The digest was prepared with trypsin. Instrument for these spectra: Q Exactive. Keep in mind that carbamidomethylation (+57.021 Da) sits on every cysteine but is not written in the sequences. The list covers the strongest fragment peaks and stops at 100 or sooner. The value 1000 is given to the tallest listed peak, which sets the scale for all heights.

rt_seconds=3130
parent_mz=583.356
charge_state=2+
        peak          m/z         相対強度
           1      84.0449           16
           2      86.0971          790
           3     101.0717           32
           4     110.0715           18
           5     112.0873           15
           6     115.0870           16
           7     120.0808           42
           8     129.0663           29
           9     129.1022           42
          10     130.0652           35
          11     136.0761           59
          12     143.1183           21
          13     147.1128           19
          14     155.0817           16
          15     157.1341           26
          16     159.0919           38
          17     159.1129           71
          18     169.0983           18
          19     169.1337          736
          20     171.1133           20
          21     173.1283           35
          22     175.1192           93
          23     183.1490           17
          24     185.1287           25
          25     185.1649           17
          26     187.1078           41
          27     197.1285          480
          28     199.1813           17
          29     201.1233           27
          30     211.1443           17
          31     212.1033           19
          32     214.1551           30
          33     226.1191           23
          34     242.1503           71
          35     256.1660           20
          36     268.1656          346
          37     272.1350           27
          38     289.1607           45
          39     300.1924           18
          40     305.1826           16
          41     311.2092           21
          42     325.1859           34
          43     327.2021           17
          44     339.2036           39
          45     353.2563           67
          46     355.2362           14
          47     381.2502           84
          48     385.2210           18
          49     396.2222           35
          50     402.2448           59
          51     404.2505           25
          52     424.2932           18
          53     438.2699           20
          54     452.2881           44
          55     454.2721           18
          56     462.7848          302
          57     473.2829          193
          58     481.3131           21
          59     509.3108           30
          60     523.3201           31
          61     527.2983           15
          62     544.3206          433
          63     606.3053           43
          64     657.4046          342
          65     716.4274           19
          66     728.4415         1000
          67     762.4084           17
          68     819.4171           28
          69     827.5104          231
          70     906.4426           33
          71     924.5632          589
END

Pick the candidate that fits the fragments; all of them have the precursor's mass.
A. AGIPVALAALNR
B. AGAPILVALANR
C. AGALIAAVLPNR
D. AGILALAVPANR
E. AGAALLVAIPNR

Option A.

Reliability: very strong
Fragment matches:
728.4415	y7
86.0971	immonium L/I
169.1337	internal PV-CO
924.5632	y9
197.1285	internal PV
544.3206	y5
268.1656	internal GIP
657.4046	y6
462.7848	y9++
827.5104	y8
473.2829	y4
175.1192	y1
381.2502	internal IPVA
242.1503	b3
402.2448	y3
289.1607	y2
452.2881	internal PVALA
339.2036	b4
101.0717	a2
523.3201	internal PVALAA
509.3108	b6
214.1551	a3
129.0663	b2
272.1350	y2-NH3
157.1341	internal AL-CO
185.1287	internal AL
481.3131	a6
143.1183	internal GI-CO
311.2092	a4
438.2699	b5
171.1133	internal GI
256.1660	internal ALA
385.2210	y3-NH3
454.2721	y9-NH3++
211.1443	internal IP
327.2021	internal ALAA
183.1490	internal IP-CO
112.0873	immonium R-NH3
527.2983	y5-NH3
355.2362	internal VALA